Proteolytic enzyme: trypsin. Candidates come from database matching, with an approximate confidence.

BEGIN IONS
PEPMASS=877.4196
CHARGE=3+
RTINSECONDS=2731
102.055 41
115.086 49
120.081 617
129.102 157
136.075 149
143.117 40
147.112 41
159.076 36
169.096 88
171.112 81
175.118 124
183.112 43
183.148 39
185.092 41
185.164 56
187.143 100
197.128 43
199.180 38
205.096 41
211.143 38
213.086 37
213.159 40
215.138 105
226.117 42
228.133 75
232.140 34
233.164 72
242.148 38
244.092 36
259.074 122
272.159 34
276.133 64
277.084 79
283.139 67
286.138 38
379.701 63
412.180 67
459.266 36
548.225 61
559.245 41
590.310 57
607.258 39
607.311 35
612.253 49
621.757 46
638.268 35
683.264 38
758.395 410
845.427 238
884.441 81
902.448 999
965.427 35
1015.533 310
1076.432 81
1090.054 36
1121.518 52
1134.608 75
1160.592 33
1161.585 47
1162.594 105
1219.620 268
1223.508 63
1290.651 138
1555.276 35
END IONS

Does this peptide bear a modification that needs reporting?
Yes, the peptide bears oxidation on M2.

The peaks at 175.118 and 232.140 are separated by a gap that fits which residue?
The residue mass of glycine (G) is 57.021, which matches the gap of 57.022.

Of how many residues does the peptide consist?
It has 24 residues.

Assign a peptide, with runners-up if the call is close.
EM[Oxidation]YDKPANEFVAGFIGSPAMNLGR (confidence 0.99)

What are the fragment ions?
a1 at 102.055; immonium F at 120.081; immonium Y at 136.075; int. VA-CO at 143.117; int. PA at 169.096; int. VA at 171.112; y1 at 175.118; int. SP at 185.092; int. GF at 205.096; b2-CH4SO at 213.086; int. NL at 228.133; y2 at 232.140; int. NE at 244.092; b2-H2O at 259.074; int. AGF at 276.133; b2 at 277.084; int. PAN at 283.139; y7²⁺ at 379.701; int. PANE at 412.180; y4 at 459.266; y5 at 590.310; b10-H2O²⁺ at 612.253; b5 at 683.264; y7 at 758.395; y8 at 845.427; y9-H2O at 884.441; y9 at 902.448; y10 at 1015.533; b9-H2O at 1076.432; y11 at 1162.594; y12 at 1219.620; b10-H2O at 1223.508; y13 at 1290.651